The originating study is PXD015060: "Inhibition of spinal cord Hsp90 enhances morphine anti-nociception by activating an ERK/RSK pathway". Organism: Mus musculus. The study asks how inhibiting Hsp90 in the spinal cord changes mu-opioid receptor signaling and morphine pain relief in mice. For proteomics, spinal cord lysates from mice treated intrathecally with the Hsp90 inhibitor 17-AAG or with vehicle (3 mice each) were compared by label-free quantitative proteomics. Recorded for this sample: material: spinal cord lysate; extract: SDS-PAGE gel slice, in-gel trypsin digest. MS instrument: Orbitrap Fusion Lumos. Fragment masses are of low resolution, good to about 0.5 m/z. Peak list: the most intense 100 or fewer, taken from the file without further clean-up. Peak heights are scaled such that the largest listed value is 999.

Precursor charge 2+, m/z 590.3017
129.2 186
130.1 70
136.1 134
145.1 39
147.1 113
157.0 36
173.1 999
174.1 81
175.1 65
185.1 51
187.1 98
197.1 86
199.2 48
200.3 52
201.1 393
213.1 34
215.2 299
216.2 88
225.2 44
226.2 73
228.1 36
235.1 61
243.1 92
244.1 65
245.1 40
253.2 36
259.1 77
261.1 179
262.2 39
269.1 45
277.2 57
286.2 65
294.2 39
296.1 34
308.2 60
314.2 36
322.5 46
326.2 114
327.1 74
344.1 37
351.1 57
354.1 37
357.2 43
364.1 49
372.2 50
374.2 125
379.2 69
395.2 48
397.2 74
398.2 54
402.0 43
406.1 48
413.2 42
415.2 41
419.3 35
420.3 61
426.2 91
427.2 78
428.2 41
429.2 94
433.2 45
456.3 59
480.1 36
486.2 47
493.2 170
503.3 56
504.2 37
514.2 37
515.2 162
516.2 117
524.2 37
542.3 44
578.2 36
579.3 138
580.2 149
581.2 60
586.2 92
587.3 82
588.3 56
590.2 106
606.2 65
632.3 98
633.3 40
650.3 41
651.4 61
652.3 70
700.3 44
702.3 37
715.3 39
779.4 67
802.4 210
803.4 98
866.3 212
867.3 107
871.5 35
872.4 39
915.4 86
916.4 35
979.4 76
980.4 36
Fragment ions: y1 +K 147.1; y2 +N 261.1; y3 +I 374.2; y4 +E 503.3; y5 +E 632.3; y6 +M[Oxidation] 779.4; y7 +S 866.3; y8 +I 979.4; b2 +SL 201.1; b3 +I 314.2; y1-H2O 129.2; y2-H2O 243.1; y3-NH3 357.2; y4-NH3 486.2; b3-H2O 296.1; a2 173.1; a3 286.2; y5 iso1 633.3; y7 iso1 867.3; y8 iso1 980.4
Candidate: SLISM[Oxidation]EEINK, 99%
Chemical formula: C49H86N12O19S; Mass error: +3.0 ppm; Explained intensity: 35%; Protein's organism: Mus musculus; Order taken from the database: S1-L2